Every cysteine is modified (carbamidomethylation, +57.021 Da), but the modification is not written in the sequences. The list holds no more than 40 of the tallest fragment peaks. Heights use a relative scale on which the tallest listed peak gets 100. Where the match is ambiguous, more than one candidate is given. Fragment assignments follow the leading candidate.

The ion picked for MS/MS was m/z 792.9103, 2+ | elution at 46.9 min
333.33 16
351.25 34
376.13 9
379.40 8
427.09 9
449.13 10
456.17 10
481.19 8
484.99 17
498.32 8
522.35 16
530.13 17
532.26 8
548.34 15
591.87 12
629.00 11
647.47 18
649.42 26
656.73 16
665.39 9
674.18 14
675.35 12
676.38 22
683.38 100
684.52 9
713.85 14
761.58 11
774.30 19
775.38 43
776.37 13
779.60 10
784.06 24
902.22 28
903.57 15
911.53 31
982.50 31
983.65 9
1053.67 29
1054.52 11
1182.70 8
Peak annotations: 351.25 -> y3 | 683.38 -> y6 | 911.53 -> y8 | 456.17 -> y8²⁺ | 982.50 -> y9 | 1053.67 -> y10 | 1182.70 -> y11 | 591.87 -> y11²⁺ | 649.42 -> y12²⁺ | 713.85 -> y13²⁺ | 532.26 -> b5 | 674.18 -> b7 | 902.22 -> b9 | 665.39 -> y6-H2O | 784.06 -> precursor-H2O²⁺ | 684.52 -> y6+i | 983.65 -> y9+i | 1054.52 -> y10+i
Hits:
1) SAEDEAADLPTK[+6.0201]PTK[+6.0201] (confidence 99%)
Modifications: a heavy SILAC label on K12 and a heavy SILAC label on K15; Molecular formula: C54[13C]12H109N17O27; Monoisotopic mass: 1583.8081 Da; Protein: PEST proteolytic signal-containing nuclear protein (Pcnp, Q6P8I4); Location: 53-67; Organism: Mus musculus; Neutral mass: 1583.806 Da

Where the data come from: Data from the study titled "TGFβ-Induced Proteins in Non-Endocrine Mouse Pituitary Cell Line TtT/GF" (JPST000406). The material is from Mus musculus. Protein cleavage by trypsin. MS/MS acquired on LTQ Orbitrap. Fragments were measured at unit resolution, so match them within 0.5 m/z.